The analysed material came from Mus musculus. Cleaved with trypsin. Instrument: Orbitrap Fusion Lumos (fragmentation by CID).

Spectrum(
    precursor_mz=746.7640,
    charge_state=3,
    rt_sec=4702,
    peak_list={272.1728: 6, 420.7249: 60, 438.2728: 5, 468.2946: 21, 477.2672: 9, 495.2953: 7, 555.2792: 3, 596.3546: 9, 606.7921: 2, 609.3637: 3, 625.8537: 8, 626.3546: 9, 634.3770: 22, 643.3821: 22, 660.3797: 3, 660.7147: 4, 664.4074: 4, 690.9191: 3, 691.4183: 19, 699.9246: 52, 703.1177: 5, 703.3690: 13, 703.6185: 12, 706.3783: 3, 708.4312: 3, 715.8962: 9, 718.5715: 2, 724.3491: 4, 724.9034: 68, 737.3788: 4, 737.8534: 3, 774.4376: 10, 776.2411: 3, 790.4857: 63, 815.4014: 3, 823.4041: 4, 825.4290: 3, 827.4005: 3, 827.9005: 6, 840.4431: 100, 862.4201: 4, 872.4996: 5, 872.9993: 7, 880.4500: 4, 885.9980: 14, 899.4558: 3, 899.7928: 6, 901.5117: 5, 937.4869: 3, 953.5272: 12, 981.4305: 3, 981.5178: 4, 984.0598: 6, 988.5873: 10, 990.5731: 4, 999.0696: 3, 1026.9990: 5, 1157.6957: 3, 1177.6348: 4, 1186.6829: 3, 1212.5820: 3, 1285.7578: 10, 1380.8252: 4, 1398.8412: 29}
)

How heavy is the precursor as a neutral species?
In daltons, 2237.270, from (m/z − 1.00728) × 3.

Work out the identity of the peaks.
272.1728  y2 +PR
468.2946  y4 +PV
596.3546  y6 +GA
840.4431  y8 +PM[Oxidation]
420.7249  y8(2+)
953.5272  y9 +L
477.2672  y9(2+)
625.8537  y12(2+) +PTV
724.9034  y14(2+) +PT
774.4376  y15(2+) +V
872.4996  y17(2+) +PV
999.0696  y20(2+) +PVG
438.2728  b5
495.2953  b6 +G
691.4183  b8 +PV
790.4857  b9 +V
988.5873  b11 +PT
1186.6829  b13 +PT
1285.7578  b14 +V
1398.8412  b15 +L
715.8962  y14-H2O(2+)
1380.8252  b15-H2O
609.3637  internal-PTPTVL
626.3546  y12(2+) 13C
872.9993  y17(2+) 13C

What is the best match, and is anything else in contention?
VAAPVGPVVPTPTVLPM[Oxidation]GAPVPR (prob. 99%)

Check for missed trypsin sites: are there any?
None were missed.